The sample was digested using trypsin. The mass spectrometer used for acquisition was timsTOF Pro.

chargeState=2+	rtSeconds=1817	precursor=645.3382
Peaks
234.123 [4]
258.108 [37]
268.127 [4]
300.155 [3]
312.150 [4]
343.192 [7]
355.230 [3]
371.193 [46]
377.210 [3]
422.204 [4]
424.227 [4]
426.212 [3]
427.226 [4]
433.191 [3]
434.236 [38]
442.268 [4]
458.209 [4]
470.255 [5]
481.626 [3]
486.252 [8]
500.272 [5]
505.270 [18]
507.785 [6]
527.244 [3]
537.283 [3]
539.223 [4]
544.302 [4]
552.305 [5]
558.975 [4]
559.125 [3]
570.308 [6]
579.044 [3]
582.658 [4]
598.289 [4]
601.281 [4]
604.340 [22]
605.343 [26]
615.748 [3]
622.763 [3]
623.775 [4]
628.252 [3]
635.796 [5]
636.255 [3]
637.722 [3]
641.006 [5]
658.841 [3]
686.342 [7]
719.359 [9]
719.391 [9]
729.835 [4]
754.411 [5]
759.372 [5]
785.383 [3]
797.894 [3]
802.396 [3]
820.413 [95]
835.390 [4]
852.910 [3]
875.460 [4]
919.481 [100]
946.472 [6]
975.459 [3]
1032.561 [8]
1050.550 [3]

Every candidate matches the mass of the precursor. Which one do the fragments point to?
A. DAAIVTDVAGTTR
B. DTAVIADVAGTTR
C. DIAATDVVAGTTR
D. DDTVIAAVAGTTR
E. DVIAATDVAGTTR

A, which is DAAIVTDVAGTTR. In terms of matched b and y ions, the counts are 13 for A, 7 for B, 8 for C, 5 for D and 8 for E.

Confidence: 0.99
Fragment annotation: 919.481 y9; 820.413 y8; 371.193 b4; 434.236 y4; 258.108 b3; 604.340 y6; 505.270 y5; 719.359 y7; 1032.561 y10; 686.342 b7; 507.785 y10-H2O^2; 552.305 y11^2; 470.255 b5; 442.268 a5; 377.210 y3; 802.396 y8-H2O